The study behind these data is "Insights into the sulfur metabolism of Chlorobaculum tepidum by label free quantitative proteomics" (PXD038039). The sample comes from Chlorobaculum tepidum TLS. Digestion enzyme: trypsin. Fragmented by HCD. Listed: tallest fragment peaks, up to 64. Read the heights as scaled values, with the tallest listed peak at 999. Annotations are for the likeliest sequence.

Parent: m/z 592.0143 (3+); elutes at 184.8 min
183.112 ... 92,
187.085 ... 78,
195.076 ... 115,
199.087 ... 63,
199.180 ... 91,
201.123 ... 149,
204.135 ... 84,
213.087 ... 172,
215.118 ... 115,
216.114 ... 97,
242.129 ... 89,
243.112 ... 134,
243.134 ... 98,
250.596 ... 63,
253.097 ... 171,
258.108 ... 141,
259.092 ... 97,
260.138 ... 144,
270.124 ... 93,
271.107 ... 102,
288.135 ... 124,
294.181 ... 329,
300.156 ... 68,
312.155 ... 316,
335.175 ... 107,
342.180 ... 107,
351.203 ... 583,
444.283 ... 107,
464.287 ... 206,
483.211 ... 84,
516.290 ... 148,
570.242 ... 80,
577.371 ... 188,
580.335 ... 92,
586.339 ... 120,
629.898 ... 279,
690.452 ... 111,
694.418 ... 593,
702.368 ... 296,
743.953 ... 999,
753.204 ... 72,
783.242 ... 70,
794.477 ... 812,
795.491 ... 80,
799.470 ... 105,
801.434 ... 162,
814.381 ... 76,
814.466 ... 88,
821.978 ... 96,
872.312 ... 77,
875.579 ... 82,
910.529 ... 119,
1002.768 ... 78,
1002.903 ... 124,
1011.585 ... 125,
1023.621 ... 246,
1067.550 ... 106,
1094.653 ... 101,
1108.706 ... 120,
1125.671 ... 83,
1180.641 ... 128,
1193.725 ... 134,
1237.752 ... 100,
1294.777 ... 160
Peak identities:
  294.181 y2 +FK
  351.203 y3 +G
  464.287 y4 +I
  577.371 y5 +L
  690.452 y6 +I
  629.898 y11++
  694.418 y12++ +E
  743.953 y13++ +V
  794.477 y14++ +T
  288.135 b2 +WT
  814.466 b14++
  270.124 b2-H2O
  1067.550 b9-NH3
  1180.641 b10-NH3
  260.138 a2
  586.339 p-NH3+++
  183.112 internal TV-H2O
  201.123 internal TV
  300.156 internal VEA
Matches:
#1 WTVEADRLLILIGFK (prob. 99%)
Formula: C85H136N20O21; Calculated monoisotopic mass: 1773.0189 Da; Mass error: +1.2 ppm; Intensity explained: 50%; Bond coverage: 10 of 14; From protein: Ferredoxin--NADP reductase (CT1512, Q8KCB2); Precursor neutral mass: 1773.021 Da